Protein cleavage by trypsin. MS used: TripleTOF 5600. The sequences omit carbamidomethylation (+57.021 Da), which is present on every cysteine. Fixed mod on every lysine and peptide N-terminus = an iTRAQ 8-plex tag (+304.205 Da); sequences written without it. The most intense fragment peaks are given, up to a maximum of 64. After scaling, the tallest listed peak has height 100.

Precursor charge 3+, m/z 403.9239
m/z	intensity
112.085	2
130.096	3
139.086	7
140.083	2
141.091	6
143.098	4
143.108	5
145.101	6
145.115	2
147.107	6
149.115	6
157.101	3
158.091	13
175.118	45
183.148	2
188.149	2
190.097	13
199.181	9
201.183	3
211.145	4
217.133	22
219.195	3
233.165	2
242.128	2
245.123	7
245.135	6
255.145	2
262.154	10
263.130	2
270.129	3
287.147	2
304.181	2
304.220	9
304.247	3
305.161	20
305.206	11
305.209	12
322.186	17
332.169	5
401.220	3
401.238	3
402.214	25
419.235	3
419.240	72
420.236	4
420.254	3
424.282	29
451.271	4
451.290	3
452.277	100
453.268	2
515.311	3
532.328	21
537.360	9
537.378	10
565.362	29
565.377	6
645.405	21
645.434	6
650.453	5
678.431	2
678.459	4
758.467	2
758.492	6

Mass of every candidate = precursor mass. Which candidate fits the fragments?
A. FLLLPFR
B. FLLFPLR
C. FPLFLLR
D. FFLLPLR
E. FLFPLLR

Option A. The b and y ion matches total 9 for A, 7 for B, 3 for C, 3 for D and 5 for E.

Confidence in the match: 0.99
What each peak is: 175.118 is y1; 322.186 is y2; 419.240 is y3; 532.328 is y4; 645.405 is y5; 758.492 is y6; 452.277 is b1; 565.362 is b2; 678.459 is b3; 158.091 is y1-NH3; 305.161 is y2-NH3; 402.214 is y3-NH3; 424.282 is a1; 537.378 is a2; 650.453 is a3; 112.085 is imm. R-NH3; 305.209 is cleaved tag